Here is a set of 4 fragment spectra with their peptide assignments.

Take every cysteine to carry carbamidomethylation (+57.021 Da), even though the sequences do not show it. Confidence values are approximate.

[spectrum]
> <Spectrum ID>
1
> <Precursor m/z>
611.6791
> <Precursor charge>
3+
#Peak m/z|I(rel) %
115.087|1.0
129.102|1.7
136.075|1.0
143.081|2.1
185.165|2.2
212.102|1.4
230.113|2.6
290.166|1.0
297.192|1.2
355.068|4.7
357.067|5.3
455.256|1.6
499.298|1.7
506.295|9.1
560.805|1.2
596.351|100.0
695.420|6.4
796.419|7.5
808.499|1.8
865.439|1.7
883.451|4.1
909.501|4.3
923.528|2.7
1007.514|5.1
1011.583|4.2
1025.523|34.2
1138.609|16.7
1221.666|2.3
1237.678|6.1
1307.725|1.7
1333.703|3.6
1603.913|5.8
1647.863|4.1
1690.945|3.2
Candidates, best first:
1. AASPAKPSSLDLVPNLPR | 90%
Fragment assignments:
499.298  y4
596.351  y5
695.420  y6
808.499  y7
923.528  y8
1307.725  y12
1603.913  y15
1690.945  y16
143.081  b2
230.113  b3
1025.523  b11
1138.609  b12
1237.678  b13
290.166  y5-NH3 2+
212.102  b3-H2O
1007.514  b11-H2O
560.805  b12-H2O 2+
115.087  a2
297.192  internal PAK

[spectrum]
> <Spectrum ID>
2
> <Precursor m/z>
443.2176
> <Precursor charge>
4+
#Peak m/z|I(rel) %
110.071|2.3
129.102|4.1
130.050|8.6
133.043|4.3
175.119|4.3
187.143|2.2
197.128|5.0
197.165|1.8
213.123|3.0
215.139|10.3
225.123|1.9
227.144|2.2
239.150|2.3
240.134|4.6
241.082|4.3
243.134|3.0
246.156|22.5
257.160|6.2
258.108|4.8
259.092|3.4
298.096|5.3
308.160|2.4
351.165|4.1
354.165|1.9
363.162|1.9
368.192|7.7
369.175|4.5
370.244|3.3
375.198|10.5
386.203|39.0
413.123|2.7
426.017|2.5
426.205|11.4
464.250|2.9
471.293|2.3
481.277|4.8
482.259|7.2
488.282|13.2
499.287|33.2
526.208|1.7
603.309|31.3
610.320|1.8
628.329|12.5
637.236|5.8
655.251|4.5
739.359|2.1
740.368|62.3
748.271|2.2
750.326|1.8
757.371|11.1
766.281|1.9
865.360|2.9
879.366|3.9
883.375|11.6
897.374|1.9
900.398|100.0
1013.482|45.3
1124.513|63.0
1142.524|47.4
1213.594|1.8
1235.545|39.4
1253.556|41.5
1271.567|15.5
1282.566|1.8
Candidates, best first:
1. KQELEEICHDLEAR | 99%
Fragment assignments:
175.119  y1
246.156  y2
375.198  y3
488.282  y4
603.309  y5
740.368  y6
900.398  y7
1013.482  y8
1142.524  y9
1271.567  y10
257.160  b2
386.203  b3
499.287  b4
628.329  b5
757.371  b6
1282.566  b10
883.375  y7-NH3
1124.513  y9-H2O
1253.556  y10-H2O
239.150  b2-H2O
240.134  b2-NH3
368.192  b3-H2O
369.175  b3-NH3
481.277  b4-H2O
482.259  b4-NH3
610.320  b5-H2O
739.359  b6-H2O
471.293  a4
215.139  internal EL-CO
225.123  internal EL-H2O
241.082  internal EE-H2O
243.134  internal EL
258.108  internal QE
259.092  internal EE
298.096  internal CH
413.123  internal CHD
526.208  internal ICHD
110.071  immonium H
133.043  immonium C(cam)

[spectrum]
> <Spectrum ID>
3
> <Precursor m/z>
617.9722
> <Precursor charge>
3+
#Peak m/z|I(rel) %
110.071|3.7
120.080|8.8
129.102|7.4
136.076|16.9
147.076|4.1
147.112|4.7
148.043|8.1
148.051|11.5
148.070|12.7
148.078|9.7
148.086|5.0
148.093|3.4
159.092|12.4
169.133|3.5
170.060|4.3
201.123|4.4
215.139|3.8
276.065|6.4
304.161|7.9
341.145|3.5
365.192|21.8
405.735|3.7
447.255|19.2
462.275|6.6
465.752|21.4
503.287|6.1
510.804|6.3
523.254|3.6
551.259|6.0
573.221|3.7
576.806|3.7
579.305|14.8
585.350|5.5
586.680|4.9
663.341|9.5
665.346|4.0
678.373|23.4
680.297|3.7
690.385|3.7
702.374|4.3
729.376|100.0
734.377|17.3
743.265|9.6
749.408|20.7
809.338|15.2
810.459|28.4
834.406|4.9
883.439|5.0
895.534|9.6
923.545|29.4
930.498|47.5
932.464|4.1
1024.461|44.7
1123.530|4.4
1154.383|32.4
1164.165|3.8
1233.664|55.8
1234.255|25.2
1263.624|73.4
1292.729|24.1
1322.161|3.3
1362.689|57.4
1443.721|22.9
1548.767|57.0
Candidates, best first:
1. RFFQVACDVPELQDK | 99%
Fragment assignments:
147.112  y1
503.287  y4
729.376  y6
365.192  y6 2+
579.305  b4
678.373  b5
749.408  b6
1024.461  b8
1123.530  b9
129.102  y1-H2O
120.080  immonium F

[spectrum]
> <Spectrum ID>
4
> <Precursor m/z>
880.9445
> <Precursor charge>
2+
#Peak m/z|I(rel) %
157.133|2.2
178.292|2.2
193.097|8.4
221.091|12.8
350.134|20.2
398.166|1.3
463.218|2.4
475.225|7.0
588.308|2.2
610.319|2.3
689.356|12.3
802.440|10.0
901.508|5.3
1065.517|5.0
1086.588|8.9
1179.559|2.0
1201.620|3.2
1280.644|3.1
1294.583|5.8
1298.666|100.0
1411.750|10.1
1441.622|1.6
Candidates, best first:
1. GYELPDGQVITIGNER | 99%
Fragment assignments:
475.225  y4
588.308  y5
689.356  y6
802.440  y7
901.508  y8
1086.588  y10
1201.620  y11
1298.666  y12
1411.750  y13
221.091  b2
350.134  b3
463.218  b4
193.097  a2
398.166  internal PDGQ
610.319  internal PDGQVI

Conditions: organism=Mus musculus. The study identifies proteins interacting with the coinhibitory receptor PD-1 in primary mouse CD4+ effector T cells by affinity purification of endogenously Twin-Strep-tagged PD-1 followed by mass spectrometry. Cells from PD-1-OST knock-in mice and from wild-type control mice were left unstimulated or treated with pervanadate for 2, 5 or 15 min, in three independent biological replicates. enzyme=trypsin. Tandem mass spectra were obtained on Orbitrap Fusion Lumos. Charge deconvolution was applied to those fragments whose charge was readable.